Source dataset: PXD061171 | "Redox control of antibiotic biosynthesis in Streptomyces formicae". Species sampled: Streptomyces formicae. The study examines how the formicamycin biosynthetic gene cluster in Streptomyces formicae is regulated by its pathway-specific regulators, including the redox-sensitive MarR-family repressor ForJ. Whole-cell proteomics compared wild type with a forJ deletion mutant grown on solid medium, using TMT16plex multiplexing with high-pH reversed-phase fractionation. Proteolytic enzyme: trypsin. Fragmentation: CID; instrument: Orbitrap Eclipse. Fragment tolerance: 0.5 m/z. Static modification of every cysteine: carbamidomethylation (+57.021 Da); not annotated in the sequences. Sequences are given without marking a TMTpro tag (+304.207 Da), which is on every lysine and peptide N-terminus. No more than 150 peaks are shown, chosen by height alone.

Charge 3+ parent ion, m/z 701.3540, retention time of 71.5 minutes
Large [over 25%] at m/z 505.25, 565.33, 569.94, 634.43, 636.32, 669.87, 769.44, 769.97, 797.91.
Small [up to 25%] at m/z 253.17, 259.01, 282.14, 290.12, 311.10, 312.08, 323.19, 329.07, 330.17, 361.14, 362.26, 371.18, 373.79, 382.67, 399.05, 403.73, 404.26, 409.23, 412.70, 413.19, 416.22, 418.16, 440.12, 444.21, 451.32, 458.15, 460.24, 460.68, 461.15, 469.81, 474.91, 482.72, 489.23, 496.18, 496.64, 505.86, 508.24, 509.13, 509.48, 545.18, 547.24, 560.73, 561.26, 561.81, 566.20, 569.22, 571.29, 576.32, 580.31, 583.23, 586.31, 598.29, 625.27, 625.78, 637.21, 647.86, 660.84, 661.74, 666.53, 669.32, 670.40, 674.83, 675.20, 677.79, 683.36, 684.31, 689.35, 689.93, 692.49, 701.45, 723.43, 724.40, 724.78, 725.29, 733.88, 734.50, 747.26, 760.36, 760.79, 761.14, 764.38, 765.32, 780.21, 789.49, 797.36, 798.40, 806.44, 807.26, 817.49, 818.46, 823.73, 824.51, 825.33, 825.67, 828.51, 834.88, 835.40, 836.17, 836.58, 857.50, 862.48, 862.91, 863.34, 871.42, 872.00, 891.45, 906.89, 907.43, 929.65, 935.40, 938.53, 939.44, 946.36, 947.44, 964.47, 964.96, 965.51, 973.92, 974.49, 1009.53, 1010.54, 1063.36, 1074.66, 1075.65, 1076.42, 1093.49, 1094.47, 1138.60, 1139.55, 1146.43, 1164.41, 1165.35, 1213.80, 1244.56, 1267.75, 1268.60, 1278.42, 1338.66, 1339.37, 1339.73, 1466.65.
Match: VTAFTNAEEAQAGFADR
Certainty: 99%
Molecular formula: C85[13C]7H141N23[15N]2O31; Monoisotopic mass: 2101.0401 Da; Precursor mass error: +0.0 ppm; Bond coverage: 15 of 16; Observed mass: 2101.040 Da; Stretches of unproven order: D16-R17
Peak labels: 290.12 is y2, 361.14 is y3, 362.26 is y3 isotope, 404.26 is b1, 505.25 is b2, 508.24 is y4, 509.13 is y4 isotope, 565.33 is y5, 566.20 is y5 isotope, 569.94 is b8^2+, 576.32 is b3, 634.43 is b9^2+, 636.32 is y6, 637.21 is y6 isotope, 660.84 is b10-H2O^2+, 669.87 is b10^2+, 723.43 is b4, 724.40 is b4 isotope, 733.88 is b11^2+, 760.36 is b12-H2O^2+, 764.38 is y7, 765.32 is y7 isotope, 769.44 is b12^2+, 797.91 is b13^2+, 824.51 is b5, 825.33 is b5 isotope, 835.40 is y8, 871.42 is b14^2+, 906.89 is b15^2+, 938.53 is b6, 939.44 is b6 isotope, 964.47 is y9, 1009.53 is b7, 1010.54 is b7 isotope, 1093.49 is y10, 1094.47 is y10 isotope, 1138.60 is b8, 1139.55 is b8 isotope, 1267.75 is b9, 1268.60 is b9 isotope, 1338.66 is b10